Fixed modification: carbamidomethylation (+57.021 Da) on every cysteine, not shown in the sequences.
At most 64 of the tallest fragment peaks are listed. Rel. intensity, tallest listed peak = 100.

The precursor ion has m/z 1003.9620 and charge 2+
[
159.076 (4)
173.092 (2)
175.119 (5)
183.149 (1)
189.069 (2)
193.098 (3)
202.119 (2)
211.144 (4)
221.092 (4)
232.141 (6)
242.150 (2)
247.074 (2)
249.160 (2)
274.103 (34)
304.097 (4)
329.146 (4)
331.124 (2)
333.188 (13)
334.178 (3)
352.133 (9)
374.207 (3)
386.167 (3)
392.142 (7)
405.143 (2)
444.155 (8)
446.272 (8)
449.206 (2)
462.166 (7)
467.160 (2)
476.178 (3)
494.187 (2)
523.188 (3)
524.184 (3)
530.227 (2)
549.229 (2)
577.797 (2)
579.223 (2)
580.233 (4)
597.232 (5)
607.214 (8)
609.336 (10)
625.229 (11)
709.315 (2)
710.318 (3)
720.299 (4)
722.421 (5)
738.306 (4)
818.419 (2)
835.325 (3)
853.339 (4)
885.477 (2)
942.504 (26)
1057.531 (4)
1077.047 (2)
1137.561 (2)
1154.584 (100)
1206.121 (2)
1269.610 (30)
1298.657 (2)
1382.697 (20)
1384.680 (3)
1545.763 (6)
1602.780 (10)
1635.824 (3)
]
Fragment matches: b2 159.076; y1 175.119; MG internal 189.069; GY-CO internal 193.098; GY internal 221.092; y2 232.141; DM internal 247.074; b3 274.103; GDM internal 304.097; y3 333.188; GYL internal 334.178; MGY internal 352.133; b4 405.143; b5-H2O 444.155; y4 446.272; GYLD internal 449.206; b5 462.166; DMGY internal 467.160; y10 2+ 577.797; a6 597.232; b6-H2O 607.214; y5 609.336; b6 625.229; PDGYLY internal 709.315; a7 710.318; b7-H2O 720.299; y6 722.421; b7 738.306; b8-H2O 835.325; b8 853.339; y7 885.477; y8 942.504; y9 1057.531; y10-NH3 1137.561; y10 1154.584; y11 1269.610; y12 1382.697; y13 1545.763; y14 1602.780
Interpretation: TGDMGYLDPDGYLYITGR
Conf.: 99%
Other candidates: -
Modified residues: none | Calculated monoisotopic mass: 2005.9091 Da | Precursor mass error: +0.2 ppm | Backbone bonds with an ion: 16 of 17 | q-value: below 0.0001 | Protein match: Long-chain-fatty-acid--CoA ligase (MXAN_2536, Q1D9B8) | Position in protein: 440-457 | Organism: Myxococcus xanthus

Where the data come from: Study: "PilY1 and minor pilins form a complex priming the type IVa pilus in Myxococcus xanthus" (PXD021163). Organism(s): Myxococcus xanthus DK 1622. Sample conditions: strain: DK1622 derivative. The digesting enzyme was trypsin. The peptides were measured on Q Exactive.